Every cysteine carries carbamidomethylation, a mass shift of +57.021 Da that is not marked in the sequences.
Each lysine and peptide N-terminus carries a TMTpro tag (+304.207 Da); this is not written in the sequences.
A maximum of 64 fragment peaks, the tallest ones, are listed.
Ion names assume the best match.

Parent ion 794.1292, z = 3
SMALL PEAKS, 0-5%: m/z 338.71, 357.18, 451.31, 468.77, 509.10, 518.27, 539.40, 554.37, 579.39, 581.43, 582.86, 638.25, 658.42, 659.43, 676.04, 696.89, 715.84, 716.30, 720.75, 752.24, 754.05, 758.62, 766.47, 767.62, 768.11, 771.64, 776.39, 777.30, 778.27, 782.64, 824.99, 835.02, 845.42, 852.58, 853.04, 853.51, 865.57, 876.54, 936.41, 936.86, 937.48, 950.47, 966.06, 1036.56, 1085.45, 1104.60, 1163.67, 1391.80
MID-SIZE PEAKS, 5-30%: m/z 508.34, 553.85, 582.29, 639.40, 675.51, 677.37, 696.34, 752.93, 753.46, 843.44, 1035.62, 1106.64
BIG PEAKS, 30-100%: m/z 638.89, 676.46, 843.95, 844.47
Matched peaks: y1 +K = 451.31 | y2 +G = 508.34 | y4 +PA = 676.46 | y6 +SL = 876.54 | b3 +FGE = 638.25 | b6 2+ +QVA = 468.77 | b7 +V = 1035.62 | b7 2+ = 518.27 | b8 +A = 1106.64 | b8 2+ = 553.85 | b9 +G = 1163.67 | b9 2+ = 582.29 | b10 2+ +I = 638.89 | b11 2+ +D = 696.34 | b12 2+ +L = 752.93 | b14 2+ +SL = 853.04 | b14-H2O 2+ = 843.95 | y4 iso1 = 677.37 | b7 iso1 = 1036.56
Assignment: FGEQVAVAGIDLSLPAGK
Confidence in the match: 0.99
Not ruled out: -
PTMs: only the fixed ones
Elemental formula: C96[13C]14H180N22[15N]4O31
Mass error: -0.1 ppm
Share of listed intensity explained: 70%
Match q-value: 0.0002
Taxon: Streptomyces formicae
Measured neutral mass: 2379.366 Da
Order not fixed by the main ion series: F1-E3, Q4-A6, S13-L14, P15-A16

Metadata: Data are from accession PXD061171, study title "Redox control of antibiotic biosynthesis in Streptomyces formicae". Taxonomy: Streptomyces formicae. Conditions of this sample: material: whole-cell biomass; medium: SFM agar; time: 5 days growth. Peptides were produced with trypsin as the protease. MS/MS on Orbitrap Eclipse, fragmentation by CID. Fragments were measured at unit resolution, so match them within 0.5 m/z.